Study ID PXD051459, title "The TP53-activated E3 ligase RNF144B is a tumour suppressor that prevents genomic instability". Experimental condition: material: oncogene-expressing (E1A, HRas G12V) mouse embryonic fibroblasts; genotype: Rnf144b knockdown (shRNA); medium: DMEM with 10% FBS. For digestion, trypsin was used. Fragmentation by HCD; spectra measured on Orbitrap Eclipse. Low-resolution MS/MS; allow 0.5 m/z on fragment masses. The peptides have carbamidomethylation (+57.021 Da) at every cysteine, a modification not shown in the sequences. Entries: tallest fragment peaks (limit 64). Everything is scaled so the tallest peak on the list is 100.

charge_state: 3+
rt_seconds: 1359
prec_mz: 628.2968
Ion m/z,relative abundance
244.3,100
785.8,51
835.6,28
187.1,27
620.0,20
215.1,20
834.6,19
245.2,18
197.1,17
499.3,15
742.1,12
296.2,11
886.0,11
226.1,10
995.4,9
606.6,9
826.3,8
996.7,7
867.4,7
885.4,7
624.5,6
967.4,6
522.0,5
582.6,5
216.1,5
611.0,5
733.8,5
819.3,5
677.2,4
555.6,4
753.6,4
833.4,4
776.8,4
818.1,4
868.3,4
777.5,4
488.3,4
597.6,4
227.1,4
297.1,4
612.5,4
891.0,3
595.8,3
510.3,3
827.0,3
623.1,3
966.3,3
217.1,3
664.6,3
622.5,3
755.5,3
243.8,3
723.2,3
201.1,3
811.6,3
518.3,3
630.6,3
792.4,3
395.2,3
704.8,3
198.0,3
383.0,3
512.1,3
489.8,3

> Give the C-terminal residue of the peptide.
Lysine, i.e. K.

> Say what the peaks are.
244.3 (y2 +PK), 488.3 (y4 +ED), 867.4 (y7 +NHQ), 966.3 (y8 +V), 620.0 (y11++ +GSQ), 742.1 (y13++ +ED), 785.8 (y14++ +S), 834.6 (y15++ +V), 885.4 (y16++ +T), 215.1 (b2 +LT), 226.1 (y2-H2O), 197.1 (b2-H2O), 296.2 (b3-H2O), 187.1 (a2), 826.3 (y15-H2O++ or y15-NH3++), 868.3 (y7 M+1)

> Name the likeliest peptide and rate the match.
1. LTVSEDGSQVNHQEDPK (confidence 99%)

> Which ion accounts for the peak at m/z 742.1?
The annotation at m/z 742.1 is y13++, which stands for the last 13 residues (EDGSQVNHQEDPK), charge 2+.

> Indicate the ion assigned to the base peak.
Ion: y2. m/z: 244.3. Corresponds to the last 2 residues (PK), charge 1+.

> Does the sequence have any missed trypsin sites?
No missed cleavages.